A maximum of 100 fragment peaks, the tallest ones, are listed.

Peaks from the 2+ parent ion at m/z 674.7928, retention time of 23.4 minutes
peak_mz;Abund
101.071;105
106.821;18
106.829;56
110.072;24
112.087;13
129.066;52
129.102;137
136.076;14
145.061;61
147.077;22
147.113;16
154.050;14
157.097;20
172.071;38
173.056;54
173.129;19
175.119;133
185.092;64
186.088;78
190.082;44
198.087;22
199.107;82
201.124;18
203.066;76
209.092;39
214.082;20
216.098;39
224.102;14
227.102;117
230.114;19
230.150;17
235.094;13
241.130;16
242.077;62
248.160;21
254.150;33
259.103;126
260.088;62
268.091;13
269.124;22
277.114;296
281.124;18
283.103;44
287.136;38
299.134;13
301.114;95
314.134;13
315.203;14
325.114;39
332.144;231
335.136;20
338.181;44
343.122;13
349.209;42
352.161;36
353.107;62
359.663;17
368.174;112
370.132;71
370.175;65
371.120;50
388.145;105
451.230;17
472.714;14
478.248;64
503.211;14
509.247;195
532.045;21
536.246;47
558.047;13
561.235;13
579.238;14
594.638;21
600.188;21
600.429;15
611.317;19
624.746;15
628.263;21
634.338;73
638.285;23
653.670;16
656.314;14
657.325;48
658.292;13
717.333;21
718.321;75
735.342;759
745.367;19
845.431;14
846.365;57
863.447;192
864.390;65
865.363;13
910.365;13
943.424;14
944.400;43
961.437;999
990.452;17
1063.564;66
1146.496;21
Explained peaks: 101.071 Imm-Q | 112.087 Imm-R-NH3 | 136.076 Imm-Y | 145.061 internal-N[+0.9840]G-CO | 172.071 internal-GN | 173.056 internal-N[+0.9840]G | 175.119 y1 | 186.088 internal-GQ | 199.107 internal-PE-CO | 203.066 b2 | 209.092 internal-PE-H2O | 227.102 internal-PE | 242.077 b3-H2O | 260.088 b3 | 301.114 internal-N[+0.9840]GQ | 335.136 internal-GNY | 338.181 y2 | 359.663 y6-NH3^2 | 368.174 y6^2 | 370.132 b4-H2O | 371.120 b4-NH3 | 388.145 b4 | 472.714 y8-NH3^2 | 509.247 y4 | 536.246 y9-H2O^2 | 638.285 y5 | 717.333 y6-H2O | 718.321 y6-NH3 | 735.342 y6 | 846.365 y7-H2O | 864.390 y7 | 943.424 y8-H2O | 944.400 y8-NH3 | 961.437 y8
Best hit: SN[+0.9840]GQPEPEGNYR, probability 0.99
Mods: deamidation on N2
Calculated monoisotopic mass: 1347.5691 Da
Matched intensity: 59%
Bond coverage: 9 of 11
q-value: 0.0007
Measured neutral mass: 1347.571 Da
Order taken from the database: S1-N2, G9-N10

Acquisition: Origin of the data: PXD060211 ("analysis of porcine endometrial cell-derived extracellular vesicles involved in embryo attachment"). Organism(s): Sus scrofa domesticus. Sample details: strain: primary endometrial cells; material: extracellular vesicles from cell culture medium; medium: DMEM without fetal bovine serum. Enzymatic digestion was performed using trypsin. Recorded on Q Exactive.